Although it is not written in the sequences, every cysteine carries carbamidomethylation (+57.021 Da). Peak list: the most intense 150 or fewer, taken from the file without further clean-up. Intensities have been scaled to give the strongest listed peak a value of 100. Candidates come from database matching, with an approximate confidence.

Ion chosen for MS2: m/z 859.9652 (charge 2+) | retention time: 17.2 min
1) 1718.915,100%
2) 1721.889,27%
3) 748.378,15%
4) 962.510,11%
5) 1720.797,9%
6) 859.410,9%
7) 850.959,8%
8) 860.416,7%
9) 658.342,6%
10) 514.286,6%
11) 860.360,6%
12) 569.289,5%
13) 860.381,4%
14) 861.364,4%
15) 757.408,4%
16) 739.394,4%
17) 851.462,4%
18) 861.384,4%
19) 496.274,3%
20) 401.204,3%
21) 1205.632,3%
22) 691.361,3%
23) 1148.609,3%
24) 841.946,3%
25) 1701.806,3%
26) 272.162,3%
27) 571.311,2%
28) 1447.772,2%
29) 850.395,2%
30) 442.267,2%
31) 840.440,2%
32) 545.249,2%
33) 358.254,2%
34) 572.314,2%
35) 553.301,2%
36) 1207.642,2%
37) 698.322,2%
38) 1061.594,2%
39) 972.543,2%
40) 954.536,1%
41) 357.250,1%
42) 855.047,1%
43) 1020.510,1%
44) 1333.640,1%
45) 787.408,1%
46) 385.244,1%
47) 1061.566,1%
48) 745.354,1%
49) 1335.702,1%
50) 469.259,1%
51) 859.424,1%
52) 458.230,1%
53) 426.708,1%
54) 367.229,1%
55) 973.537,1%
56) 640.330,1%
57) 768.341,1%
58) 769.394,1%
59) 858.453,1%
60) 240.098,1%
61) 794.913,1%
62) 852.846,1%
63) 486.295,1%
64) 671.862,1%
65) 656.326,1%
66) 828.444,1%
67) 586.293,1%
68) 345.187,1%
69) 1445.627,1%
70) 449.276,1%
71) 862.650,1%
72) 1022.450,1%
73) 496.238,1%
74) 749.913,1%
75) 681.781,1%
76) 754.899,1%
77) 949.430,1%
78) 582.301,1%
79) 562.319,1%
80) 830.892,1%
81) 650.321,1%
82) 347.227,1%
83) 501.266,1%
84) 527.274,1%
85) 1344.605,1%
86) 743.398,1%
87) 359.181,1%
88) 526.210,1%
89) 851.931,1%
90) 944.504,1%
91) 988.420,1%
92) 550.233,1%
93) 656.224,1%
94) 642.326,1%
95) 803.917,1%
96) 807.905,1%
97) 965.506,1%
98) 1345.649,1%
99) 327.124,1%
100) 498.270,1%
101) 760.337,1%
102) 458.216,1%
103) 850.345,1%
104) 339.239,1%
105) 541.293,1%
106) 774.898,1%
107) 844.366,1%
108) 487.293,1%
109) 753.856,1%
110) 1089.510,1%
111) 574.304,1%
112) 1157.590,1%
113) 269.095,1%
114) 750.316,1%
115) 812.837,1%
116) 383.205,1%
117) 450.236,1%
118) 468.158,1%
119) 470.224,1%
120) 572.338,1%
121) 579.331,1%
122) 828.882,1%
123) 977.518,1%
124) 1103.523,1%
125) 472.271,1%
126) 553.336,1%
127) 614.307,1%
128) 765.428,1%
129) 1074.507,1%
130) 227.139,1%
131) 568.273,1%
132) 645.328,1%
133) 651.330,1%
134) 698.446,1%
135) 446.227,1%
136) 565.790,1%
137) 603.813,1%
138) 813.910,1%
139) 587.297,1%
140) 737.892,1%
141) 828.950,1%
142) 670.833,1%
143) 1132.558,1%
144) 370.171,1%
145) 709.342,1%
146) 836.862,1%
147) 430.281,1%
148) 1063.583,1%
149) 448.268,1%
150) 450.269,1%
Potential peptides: {"LGTIEGSVTLGENTTVK": "90%"}
Molecular formula: C73H127N19O28
Calculated mass: 1717.9098 Da
Matched intensity: 51%
Bond coverage: 12 of 16
From protein: Outer membrane autotransporter barrel domain protein (Amuc_0687, B2UPY9)
Location: 334-350
Protein's organism: Akkermansia muciniphila
Observed mass: 1717.916 Da
Annotated peaks:
| m/z | ion |
|---|---|
| 347.227 | y(3) |
| 448.268 | y(4) |
| 562.319 | y(5) |
| 691.361 | y(6) |
| 748.378 | y(7) |
| 962.510 | y(9) |
| 1061.594 | y(10) |
| 1148.609 | y(11) |
| 1205.632 | y(12) |
| 1447.772 | y(14) |
| 774.898 | y(15)(2+) |
| 272.162 | b(3) |
| 385.244 | b(4) |
| 514.286 | b(5) |
| 571.311 | b(6) |
| 658.342 | b(7) |
| 757.408 | b(8) |
| 1157.590 | b(12) |
| 944.504 | y(9)-18 |
| 794.913 | y(16)-17(2+) |
| 367.229 | b(4)-18 |
| 496.274 | b(5)-18 |
| 553.301 | b(6)-18 |
| 640.330 | b(7)-18 |
| 739.394 | b(8)-18 |
| 840.440 | b(9)-18 |
| 357.250 | a(4) |
| 486.295 | a(5) |
| 850.959 | p-18(2+) |
| 1718.915 | p |
| 401.204 | GTIE internal |
| 572.314 | b(6) M+1 |
| 851.462 | p-18(2+) M+1 |

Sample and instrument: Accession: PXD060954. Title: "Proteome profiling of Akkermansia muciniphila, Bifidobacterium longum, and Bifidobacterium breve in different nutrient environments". Material from Akkermansia muciniphila ATCC BAA-835 was analysed. Sample details: strain: ATCC BAA-835; treatment: monoculture; medium: BHI base medium; material: cell pellet; time: 24 h. The protease used was trypsin. Instrument | timsTOF Pro.